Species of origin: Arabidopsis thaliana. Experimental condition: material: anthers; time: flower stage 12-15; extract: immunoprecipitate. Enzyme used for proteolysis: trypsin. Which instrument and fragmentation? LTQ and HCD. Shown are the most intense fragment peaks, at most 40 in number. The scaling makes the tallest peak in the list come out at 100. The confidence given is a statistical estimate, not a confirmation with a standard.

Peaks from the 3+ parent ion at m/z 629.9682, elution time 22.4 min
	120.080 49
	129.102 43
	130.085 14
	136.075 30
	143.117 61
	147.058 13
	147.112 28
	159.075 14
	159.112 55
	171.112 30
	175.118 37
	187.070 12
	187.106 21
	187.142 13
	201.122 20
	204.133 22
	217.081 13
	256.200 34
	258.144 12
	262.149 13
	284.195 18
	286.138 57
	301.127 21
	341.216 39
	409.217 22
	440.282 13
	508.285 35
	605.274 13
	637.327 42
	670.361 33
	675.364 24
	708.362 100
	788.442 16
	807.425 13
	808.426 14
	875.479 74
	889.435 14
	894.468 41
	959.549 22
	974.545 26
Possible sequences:
#1 AVC[Propionamide]M[Oxidation]ISNSTSVAEVFSR [0.70]
Labelled peaks: imm(F) 120.08, a2 143.12, b2 171.11, y1 175.12, SVA internal 258.14, y2 262.15, y3 409.22, y4 508.29, b5 605.27, y5 637.33, y6 708.36, y7 807.43, y8 894.47